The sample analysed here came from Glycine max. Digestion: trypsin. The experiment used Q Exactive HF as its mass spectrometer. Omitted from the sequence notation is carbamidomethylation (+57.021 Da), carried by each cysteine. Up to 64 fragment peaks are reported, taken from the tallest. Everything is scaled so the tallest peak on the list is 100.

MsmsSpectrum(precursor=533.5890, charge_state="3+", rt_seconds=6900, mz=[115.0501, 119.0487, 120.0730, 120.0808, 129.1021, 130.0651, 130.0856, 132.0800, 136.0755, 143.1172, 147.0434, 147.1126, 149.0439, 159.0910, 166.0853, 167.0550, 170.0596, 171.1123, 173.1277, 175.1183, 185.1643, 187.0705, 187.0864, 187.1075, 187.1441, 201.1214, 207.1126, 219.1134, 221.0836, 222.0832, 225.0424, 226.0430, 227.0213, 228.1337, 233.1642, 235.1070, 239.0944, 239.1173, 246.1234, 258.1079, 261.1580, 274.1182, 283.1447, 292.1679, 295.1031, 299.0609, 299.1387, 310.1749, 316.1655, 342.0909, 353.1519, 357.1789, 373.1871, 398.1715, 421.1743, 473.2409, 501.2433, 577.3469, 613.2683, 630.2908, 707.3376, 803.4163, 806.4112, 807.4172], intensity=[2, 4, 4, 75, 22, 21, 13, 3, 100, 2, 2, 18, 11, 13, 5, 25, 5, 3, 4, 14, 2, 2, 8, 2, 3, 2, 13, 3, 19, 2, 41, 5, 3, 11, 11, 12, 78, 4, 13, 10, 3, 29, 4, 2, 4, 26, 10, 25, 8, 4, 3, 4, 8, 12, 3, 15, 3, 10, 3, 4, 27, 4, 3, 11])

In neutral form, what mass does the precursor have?
It comes to 1597.745 Da, via (m/z − 1.00728) × 3.

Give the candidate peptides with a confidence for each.
SWVQEYVSFYYK (99%)

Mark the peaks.
136.0755  imm Y
120.0808  imm F
274.1182  b2
707.3376  y5
310.1749  y2
129.1021  y1-18
147.1126  y1
473.2409  y3
246.1234  a2
207.1126  int SF-28
159.0910  imm W
130.0856  y1-17
398.1715  int SFY
235.1070  int SF
228.1337  int VQ
258.1079  int QE
373.1871  b3
630.2908  b5
357.1789  int VQE
421.1743  int QEY
501.2433  b4
806.4112  y6
613.2683  b5-17
187.1075  int VS

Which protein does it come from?
Linoleate 9S-lipoxygenase-4 (LOX1.5, P38417), residues 637 to 648 (not unique: other genes encoding it, 6).

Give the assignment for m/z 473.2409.
m/z 473.2409, ion y3, the last 3 residues (YYK), charge 1+.

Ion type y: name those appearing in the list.
y1, y2, y3, y5 and y6.

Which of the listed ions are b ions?
b2, b3, b4 and b5.